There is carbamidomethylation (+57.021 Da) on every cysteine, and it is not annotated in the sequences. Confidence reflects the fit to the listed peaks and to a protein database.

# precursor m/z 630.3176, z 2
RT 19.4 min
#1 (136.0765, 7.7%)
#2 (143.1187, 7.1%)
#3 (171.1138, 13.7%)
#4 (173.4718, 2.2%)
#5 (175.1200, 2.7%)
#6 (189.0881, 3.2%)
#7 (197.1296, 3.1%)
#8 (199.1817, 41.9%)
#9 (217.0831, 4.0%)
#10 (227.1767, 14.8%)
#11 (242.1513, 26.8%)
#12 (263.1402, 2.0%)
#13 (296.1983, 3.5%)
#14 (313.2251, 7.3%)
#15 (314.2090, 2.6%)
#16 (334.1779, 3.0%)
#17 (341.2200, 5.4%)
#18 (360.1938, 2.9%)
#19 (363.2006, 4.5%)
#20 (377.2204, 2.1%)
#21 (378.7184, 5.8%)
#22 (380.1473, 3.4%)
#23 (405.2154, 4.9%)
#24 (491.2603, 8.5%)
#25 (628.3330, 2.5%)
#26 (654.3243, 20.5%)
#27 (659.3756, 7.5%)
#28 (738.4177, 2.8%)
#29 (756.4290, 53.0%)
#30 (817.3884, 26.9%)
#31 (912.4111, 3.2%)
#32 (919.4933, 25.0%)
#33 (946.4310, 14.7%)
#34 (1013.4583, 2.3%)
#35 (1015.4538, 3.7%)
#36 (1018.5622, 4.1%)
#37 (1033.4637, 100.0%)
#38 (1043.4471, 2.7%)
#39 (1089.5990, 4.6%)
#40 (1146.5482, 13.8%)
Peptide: ILSEYYQSTR, probability 99%
Elemental formula: C56H86N14O19
Precursor error: +1.0 ppm
Intensity explained: 59%
Bond coverage: 8 of 9
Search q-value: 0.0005
Observed mass: 1258.621 Da
Peak assignments:
m/z 1033.4637: y8
m/z 199.1817: a2
m/z 817.3884: y6
m/z 654.3243: y5
m/z 227.1767: b2
m/z 946.4310: y7
m/z 1146.5482: y9
m/z 491.2603: y4
m/z 136.0765: imm(Y)
m/z 363.2006: y3
m/z 217.0831: SE internal
m/z 1015.4538: y8-H2O
m/z 296.1983: b3-H2O
m/z 380.1473: SEY internal
m/z 189.0881: ST internal
m/z 175.1200: y1
m/z 314.2090: b3
Another precursor seems to contribute: VAAVYPPNSITK/2 at m/z 630.35, with b2 171.1138, b3 242.1513, b4 341.2200, y6 659.3756, y7 756.4290, y8 919.4933, y9 1018.5622, y10 1089.5990

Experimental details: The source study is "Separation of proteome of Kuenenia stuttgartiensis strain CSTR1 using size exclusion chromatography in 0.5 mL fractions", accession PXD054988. Source organism: Candidatus Kuenenia stuttgartensis. Cell extract of the anammox bacterium Kuenenia stuttgartiensis strain CSTR1 was separated by size exclusion chromatography into 0.5 mL fractions. Each fraction and the crude extract were analysed by shotgun proteomics to map protein elution profiles. Sample details: run type: fraction series; strain: CSTR1; material: cell extract; extract: size exclusion fraction F17 (0.5 mL); fraction: F17. Cleaved with trypsin. Fragmentation: HCD; instrument: Orbitrap Fusion.